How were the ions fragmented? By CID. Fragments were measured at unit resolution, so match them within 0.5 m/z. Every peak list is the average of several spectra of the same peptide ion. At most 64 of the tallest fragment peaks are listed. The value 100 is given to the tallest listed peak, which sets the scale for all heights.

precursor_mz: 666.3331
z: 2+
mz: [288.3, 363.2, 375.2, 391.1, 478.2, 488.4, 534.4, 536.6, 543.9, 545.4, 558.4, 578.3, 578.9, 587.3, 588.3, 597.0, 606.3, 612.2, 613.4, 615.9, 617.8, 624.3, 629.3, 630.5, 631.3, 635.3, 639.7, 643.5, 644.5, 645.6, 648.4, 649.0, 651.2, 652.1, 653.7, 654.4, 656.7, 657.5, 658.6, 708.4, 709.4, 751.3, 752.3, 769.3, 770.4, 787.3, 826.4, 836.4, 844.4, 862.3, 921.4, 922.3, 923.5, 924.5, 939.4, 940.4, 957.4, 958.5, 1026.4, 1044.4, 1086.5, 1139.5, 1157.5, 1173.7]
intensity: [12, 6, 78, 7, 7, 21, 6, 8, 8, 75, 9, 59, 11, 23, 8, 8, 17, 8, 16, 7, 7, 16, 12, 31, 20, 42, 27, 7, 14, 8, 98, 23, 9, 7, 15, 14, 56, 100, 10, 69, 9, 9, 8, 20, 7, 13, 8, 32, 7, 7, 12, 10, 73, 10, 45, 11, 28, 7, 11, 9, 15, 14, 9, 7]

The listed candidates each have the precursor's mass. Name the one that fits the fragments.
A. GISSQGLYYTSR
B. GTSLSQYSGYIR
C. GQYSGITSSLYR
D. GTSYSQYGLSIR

D
Matched fragment ions of the b and y series: 3 for A, 7 for B, 3 for C and 17 for D.

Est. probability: 99%
Marked peaks: {"y2": 288.3, "y3": 375.2, "b4-H2O": 391.1, "b5-H2O": 478.2, "y4": 488.4, "y9++": 543.9, "y5": 545.4, "y10++": 587.3, "b6-H2O": 606.3, "b6": 624.3, "prec-H2O++": 657.5, "y6": 708.4, "y6 iso1": 709.4, "b7-H2O": 769.3, "b7": 787.3, "b8-H2O": 826.4, "y7": 836.4, "b8": 844.4, "y8": 923.5, "y8 iso1": 924.5, "b9-H2O": 939.4, "b9": 957.4, "b9 iso1": 958.5, "b10-H2O": 1026.4, "b10": 1044.4, "y9": 1086.5, "b11-H2O": 1139.5, "b11": 1157.5, "y10": 1173.7}